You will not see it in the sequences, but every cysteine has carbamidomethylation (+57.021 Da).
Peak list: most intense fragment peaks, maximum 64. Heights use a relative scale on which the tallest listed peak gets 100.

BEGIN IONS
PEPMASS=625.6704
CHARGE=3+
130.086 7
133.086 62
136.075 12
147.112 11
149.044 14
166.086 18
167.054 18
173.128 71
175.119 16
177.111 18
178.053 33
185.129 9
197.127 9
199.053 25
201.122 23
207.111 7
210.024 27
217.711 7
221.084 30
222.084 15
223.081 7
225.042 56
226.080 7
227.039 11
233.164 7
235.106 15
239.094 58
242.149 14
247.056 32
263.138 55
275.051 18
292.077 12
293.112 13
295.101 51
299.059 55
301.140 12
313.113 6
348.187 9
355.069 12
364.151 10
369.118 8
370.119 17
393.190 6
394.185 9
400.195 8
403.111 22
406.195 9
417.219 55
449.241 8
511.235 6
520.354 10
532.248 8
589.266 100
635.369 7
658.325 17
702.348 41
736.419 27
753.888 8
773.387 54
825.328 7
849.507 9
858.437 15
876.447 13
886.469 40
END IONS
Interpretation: SLSFLEQAIIALGDQNR
Posterior probability: 0.99
Modified residues: none | Elemental formula: C82H135N23O27 | Calculated monoisotopic mass: 1873.9898 Da | Precursor error: -0.2 ppm | Share of listed intensity explained: 33% | From protein: Kinesin-like protein KIF9 (Kif9, Q9WV04) | Protein positions: 271-287 | Species: Mus musculus | Precursor neutral mass: 1873.989 Da
Ions assigned:
a2	173.13
y1	175.12
b2	201.12
ALG internal	242.15
y3-NH3	400.20
y3	417.22
y4	532.25
y5	589.27
y6	702.35
y7	773.39
b8-H2O	858.44
b8	876.45
y8	886.47

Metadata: The origin of the sample is Mus musculus. The study examines how loss of the IQ-motif protein IQCN causes sperm head defects and fertilization failure. Calmodulin was immunoprecipitated from testes of wild-type and Iqcn knockout mice (two per group) and co-precipitated proteins were quantified label-free by LC-MS to find calmodulin-binding proteins altered by IQCN loss. Sample conditions: strain: C57BL/6J; material: testis; time: 8 weeks of age; extract: calmodulin immunoprecipitation eluate. The sample was digested using trypsin. The experiment used Q Exactive HF as its mass spectrometer. Fragment peaks have been charge-reduced to 1+ wherever their charge could be determined.